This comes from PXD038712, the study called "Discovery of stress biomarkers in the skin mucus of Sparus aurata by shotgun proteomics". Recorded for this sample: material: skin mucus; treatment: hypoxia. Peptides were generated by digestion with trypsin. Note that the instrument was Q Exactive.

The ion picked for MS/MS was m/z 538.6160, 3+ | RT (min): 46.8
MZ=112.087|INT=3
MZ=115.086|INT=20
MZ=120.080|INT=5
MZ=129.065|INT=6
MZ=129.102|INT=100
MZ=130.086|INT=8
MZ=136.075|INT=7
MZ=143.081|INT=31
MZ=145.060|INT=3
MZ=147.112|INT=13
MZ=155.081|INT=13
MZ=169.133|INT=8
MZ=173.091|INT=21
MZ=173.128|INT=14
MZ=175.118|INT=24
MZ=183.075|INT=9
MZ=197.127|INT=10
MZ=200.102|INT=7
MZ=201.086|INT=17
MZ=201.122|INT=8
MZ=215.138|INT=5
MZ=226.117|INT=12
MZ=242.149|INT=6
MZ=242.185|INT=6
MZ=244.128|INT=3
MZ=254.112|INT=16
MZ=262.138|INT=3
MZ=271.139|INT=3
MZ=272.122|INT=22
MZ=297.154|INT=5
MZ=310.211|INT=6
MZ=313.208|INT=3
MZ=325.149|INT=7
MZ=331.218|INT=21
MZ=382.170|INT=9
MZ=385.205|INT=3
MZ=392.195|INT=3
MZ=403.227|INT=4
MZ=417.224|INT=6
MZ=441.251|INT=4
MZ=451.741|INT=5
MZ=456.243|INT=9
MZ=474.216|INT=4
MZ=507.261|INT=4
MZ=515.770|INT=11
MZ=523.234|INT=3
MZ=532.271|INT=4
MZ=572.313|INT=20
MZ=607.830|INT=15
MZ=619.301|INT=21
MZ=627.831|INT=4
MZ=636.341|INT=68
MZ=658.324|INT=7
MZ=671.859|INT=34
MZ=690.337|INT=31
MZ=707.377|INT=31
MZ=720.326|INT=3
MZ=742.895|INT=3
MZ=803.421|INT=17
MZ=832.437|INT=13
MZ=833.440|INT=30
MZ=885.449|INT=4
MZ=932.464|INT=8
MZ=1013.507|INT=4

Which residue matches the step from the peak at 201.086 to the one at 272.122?
Gap: 71.036 | Match: alanine (A) | Residue mass: 71.037

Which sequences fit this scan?
EAAAGALQNITAGDRR, very high, 99%

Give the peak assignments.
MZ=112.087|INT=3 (R-NH3 immonium)
MZ=115.086|INT=20 (internal-AA-CO)
MZ=120.080|INT=5 (n/a)
MZ=129.065|INT=6 (internal-AG)
MZ=129.102|INT=100 (n/a)
MZ=130.086|INT=8 (n/a)
MZ=136.075|INT=7 (n/a)
MZ=143.081|INT=31 (internal-AA)
MZ=145.060|INT=3 (n/a)
MZ=147.112|INT=13 (n/a)
MZ=155.081|INT=13 (n/a)
MZ=169.133|INT=8 (n/a)
MZ=173.091|INT=21 (a2)
MZ=173.128|INT=14 (n/a)
MZ=175.118|INT=24 (y1)
MZ=183.075|INT=9 (b2-H2O)
MZ=197.127|INT=10 (internal-IT-H2O)
MZ=200.102|INT=7 (internal-AAG)
MZ=201.086|INT=17 (b2)
MZ=201.122|INT=8 (n/a)
MZ=215.138|INT=5 (internal-IT)
MZ=226.117|INT=12 (n/a)
MZ=242.149|INT=6 (internal-LQ)
MZ=242.185|INT=6 (n/a)
MZ=244.128|INT=3 (a3)
MZ=254.112|INT=16 (b3-H2O)
MZ=262.138|INT=3 (n/a)
MZ=271.139|INT=3 (internal-AAAG)
MZ=272.122|INT=22 (b3)
MZ=297.154|INT=5 (n/a)
MZ=310.211|INT=6 (n/a)
MZ=313.208|INT=3 (y2-H2O)
MZ=325.149|INT=7 (b4-H2O)
MZ=331.218|INT=21 (y2)
MZ=382.170|INT=9 (b5-H2O)
MZ=385.205|INT=3 (n/a)
MZ=392.195|INT=3 (n/a)
MZ=403.227|INT=4 (n/a)
MZ=417.224|INT=6 (n/a)
MZ=441.251|INT=4 (n/a)
MZ=451.741|INT=5 (y8++)
MZ=456.243|INT=9 (n/a)
MZ=474.216|INT=4 (n/a)
MZ=507.261|INT=4 (y9-NH3++)
MZ=515.770|INT=11 (y9++)
MZ=523.234|INT=3 (n/a)
MZ=532.271|INT=4 (n/a)
MZ=572.313|INT=20 (y10++)
MZ=607.830|INT=15 (y11++)
MZ=619.301|INT=21 (n/a)
MZ=627.831|INT=4 (y12-NH3++)
MZ=636.341|INT=68 (y12++)
MZ=658.324|INT=7 (y6-NH3)
MZ=671.859|INT=34 (y13++)
MZ=690.337|INT=31 (n/a)
MZ=707.377|INT=31 (y14++)
MZ=720.326|INT=3 (n/a)
MZ=742.895|INT=3 (y15++)
MZ=803.421|INT=17 (n/a)
MZ=832.437|INT=13 (n/a)
MZ=833.440|INT=30 (n/a)
MZ=885.449|INT=4 (y8-NH3)
MZ=932.464|INT=8 (n/a)
MZ=1013.507|INT=4 (y9-NH3)

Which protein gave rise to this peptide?
Plakophilin 3a (PKP3, A0A671U3G5), residues 675 to 690.